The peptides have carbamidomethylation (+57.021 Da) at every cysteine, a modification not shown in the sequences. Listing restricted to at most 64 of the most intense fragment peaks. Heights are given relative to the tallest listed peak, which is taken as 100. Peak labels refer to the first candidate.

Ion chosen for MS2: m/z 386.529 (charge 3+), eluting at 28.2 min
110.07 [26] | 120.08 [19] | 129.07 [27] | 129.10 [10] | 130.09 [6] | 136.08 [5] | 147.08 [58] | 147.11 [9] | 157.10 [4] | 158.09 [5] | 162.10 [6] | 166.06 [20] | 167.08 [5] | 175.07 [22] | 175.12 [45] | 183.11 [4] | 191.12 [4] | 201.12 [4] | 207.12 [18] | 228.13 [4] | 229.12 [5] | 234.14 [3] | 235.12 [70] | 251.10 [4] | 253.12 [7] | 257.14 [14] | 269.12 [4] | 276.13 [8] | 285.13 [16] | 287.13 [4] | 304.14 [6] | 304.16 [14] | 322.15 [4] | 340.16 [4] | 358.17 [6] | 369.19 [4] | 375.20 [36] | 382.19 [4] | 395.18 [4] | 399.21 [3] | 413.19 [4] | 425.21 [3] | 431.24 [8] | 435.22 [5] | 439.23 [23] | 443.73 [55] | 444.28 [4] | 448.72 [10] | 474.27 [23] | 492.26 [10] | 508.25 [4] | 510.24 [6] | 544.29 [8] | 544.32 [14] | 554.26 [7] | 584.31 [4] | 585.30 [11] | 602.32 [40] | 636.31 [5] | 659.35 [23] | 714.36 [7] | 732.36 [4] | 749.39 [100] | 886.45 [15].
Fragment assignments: imm. H (110.07) | imm. F (120.08) | a2+ (147.08) | y1-NH3+ (158.09) | b2+ (175.07) | y1+ (175.12) | PH-CO internal (207.12) | QV internal (228.13) | PH internal (235.12) | HF-CO internal (257.14) | FQ internal (276.13) | HF internal (285.13) | y2-NH3+ (287.13) | SPH-H2O internal (304.14) | y2+ (304.16) | SPH internal (322.15) | y3-NH3+ (358.17) | y3+ (375.20) | PHF internal (382.19) | HFQ internal (413.19) | y7-NH3++ (435.22) | y7++ (443.73) | y4+ (474.27) | y8++ (492.26) | PHFQ internal (510.24) | y5-H2O+ (584.31) | y5-NH3+ (585.30) | y5+ (602.32) | y6-NH3+ (732.36) | y6+ (749.39) | y7+ (886.45)
Sequences that fit:
  SSPHFQVAER 99%
Modified residues: none; Calculated monoisotopic mass: 1156.5625 Da; Intensity explained: 72%; Cleavages seen: 8 of 9; Stretches of unproven order: none

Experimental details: Biological source: Homo sapiens. Sample conditions: clinical group: histologically normal; time: adult; material: B cells; extract: basic reversed-phase peptide fractionation; method: basic reversed-phase fractionation, LTQ Orbitrap Elite; fraction: 22. MS/MS fragmentation: HCD.